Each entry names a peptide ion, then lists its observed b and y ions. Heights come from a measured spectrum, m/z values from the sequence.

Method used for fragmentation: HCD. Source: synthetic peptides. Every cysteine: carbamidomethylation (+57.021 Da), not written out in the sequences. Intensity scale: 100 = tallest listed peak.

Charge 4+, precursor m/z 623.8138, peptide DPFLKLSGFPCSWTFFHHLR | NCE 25
1005.540  18 (b9);
889.915  3 (y14(2+));
858.472  8 (b8);
846.399  3 (y13(2+));
760.723  18 (y18(3+));
744.354  88 (y11(2+));
714.419  3 (b6);
711.700  6 (y17(3+));
709.389  4 (y5);
695.827  16 (y10(2+));
674.005  6 (y16(3+));
615.812  15 (y9(2+));
572.296  5 (y8(2+));
545.594  5 (y12(3+));
503.274  11 (b9(2+));
496.572  100 (y11(3+));
479.256  2 (y7(2+));
429.740  3 (b8(2+));
425.262  4 (y3);
360.155  8 (b3);
288.203  2 (y2);
281.664  2 (y4(2+));
213.087  5 (b2)

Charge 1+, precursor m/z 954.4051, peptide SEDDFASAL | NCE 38
447.136  42 (b4);
332.109  50 (b3);
217.082  100 (b2);
203.139  8 (y2);
132.102  7 (y1)

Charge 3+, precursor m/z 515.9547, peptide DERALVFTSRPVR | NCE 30
831.436  30 (b7);
686.373  81 (b12(2+));
684.367  72 (b6);
614.373  8 (y5);
588.312  23 (b10(2+));
585.299  62 (b5);
573.343  100 (y10(2+));
537.825  48 (y9(2+));
481.283  38 (y8(2+));
472.215  12 (b4);
431.748  31 (y7(2+));
401.178  17 (b3);
371.240  44 (y3);
307.690  10 (y5(2+));
245.077  13 (b2);
186.124  5 (y3(2+));
175.119  87 (y1)

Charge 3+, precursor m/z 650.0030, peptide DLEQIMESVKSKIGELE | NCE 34
1349.698  15 (y12);
1218.658  16 (y11);
1089.615  28 (y10);
1002.583  9 (y9);
903.515  43 (y8);
860.445  59 (y15(2+));
795.924  39 (y14(2+));
775.420  39 (y7);
731.895  70 (y13(2+));
688.388  11 (y6);
675.353  76 (y12(2+));
609.832  23 (y11(2+));
560.293  9 (y5);
545.311  22 (y10(2+));
486.219  12 (b4);
452.261  5 (y8(2+));
447.209  7 (y4);
358.161  21 (b3);
261.145  35 (y2);
229.118  100 (b2);
148.060  25 (y1)

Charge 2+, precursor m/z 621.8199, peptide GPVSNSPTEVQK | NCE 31
1088.558  22 (y10);
989.490  100 (y9);
902.458  35 (y8);
788.415  39 (y7);
701.383  48 (y6);
593.309  11 (y11(2+));
542.257  5 (b6);
503.282  5 (y4);
455.225  5 (b5);
374.240  14 (y3);
341.182  11 (b4);
275.171  12 (y2);
254.150  29 (b3);
155.081  78 (b2);
147.113  17 (y1)

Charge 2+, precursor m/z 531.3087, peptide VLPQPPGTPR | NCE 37
849.458  20 (y8);
752.405  3 (y7);
624.346  100 (y6);
527.294  19 (y5);
438.271  1 (b4);
430.241  3 (y4);
425.233  3 (y8(2+));
373.219  1 (y3);
312.677  43 (y6(2+));
310.213  1 (b3);
272.172  3 (y2);
264.150  9 (y5(2+));
213.160  5 (b2);
175.119  2 (y1)

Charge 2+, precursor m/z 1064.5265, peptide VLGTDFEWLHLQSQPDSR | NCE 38
1366.686  16 (y11);
1180.607  29 (y10);
1067.523  77 (y9);
930.464  47 (y8);
817.380  33 (y7);
689.321  24 (y6);
534.265  5 (y9(2+));
474.231  31 (y4);
262.151  100 (y2);
213.160  21 (b2);
175.119  28 (y1)

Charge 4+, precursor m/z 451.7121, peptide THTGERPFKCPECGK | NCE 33
878.386  3 (y7);
783.364  4 (y13(2+));
750.291  13 (y6);
732.840  16 (y12(2+));
720.838  1 (b12(2+));
704.329  4 (y11(2+));
682.327  2 (b6);
639.808  3 (y10(2+));
607.790  2 (b10(2+));
590.260  100 (y5);
568.264  11 (y14(3+));
561.757  8 (y9(2+));
527.775  7 (b9(2+));
526.226  4 (b5);
522.578  32 (y13(3+));
513.231  2 (y8(2+));
493.208  17 (y4);
488.896  5 (y12(3+));
480.894  2 (b12(3+));
463.728  6 (b8(2+));
439.697  1 (y7(2+));
437.880  3 (b11(3+));
405.529  7 (b10(3+));
397.183  1 (b4);
390.193  8 (b7(2+));
375.649  14 (y6(2+));
374.841  1 (y9(3+));
364.165  54 (y3);
341.667  4 (b6(2+));
340.162  6 (b3);
295.634  34 (y5(2+));
239.114  79 (b2);
204.134  11 (y2);
147.113  11 (y1)

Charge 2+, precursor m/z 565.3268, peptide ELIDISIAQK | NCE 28
1000.604  2 (y9);
887.520  57 (y8);
774.436  100 (y7);
671.361  1 (b6);
659.409  34 (y6);
584.329  1 (b5);
546.325  60 (y5);
500.806  1 (y9(2+));
471.245  5 (b4);
459.293  10 (y4);
444.263  5 (y8(2+));
356.218  2 (b3);
346.208  20 (y3);
330.208  1 (y6(2+));
275.171  7 (y2);
243.134  36 (b2);
147.113  5 (y1)

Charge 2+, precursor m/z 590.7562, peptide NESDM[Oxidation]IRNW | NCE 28
1066.462  4 (y8);
937.420  100 (y7);
862.372  6 (b7);
850.388  27 (y6);
735.361  13 (y5);
588.325  17 (y4);
533.735  3 (y8(2+));
475.241  28 (y3);
446.152  5 (b4);
331.125  5 (b3);
319.140  8 (y2);
244.093  42 (b2);
205.097  41 (y1)

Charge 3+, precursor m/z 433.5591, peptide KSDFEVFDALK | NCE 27
706.341  24 (b6);
692.398  29 (y6);
607.272  61 (b5);
593.329  100 (y5);
478.230  31 (b4);
446.261  39 (y4);
331.234  20 (y3);
331.161  9 (b3);
297.168  14 (y5(2+));
260.197  15 (y2);
147.113  38 (y1)

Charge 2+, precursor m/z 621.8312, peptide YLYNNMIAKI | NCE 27
1079.592  12 (y9);
983.466  2 (b8);
966.508  100 (y8);
912.428  2 (b7);
803.444  21 (y7);
799.344  2 (b6);
689.401  7 (y6);
668.304  1 (b5);
575.359  4 (y5);
554.261  1 (b4);
540.299  3 (y9(2+));
483.758  5 (y8(2+));
444.318  7 (y4);
440.218  2 (b3);
331.234  14 (y3);
277.155  32 (b2);
260.197  15 (y2);
132.102  3 (y1)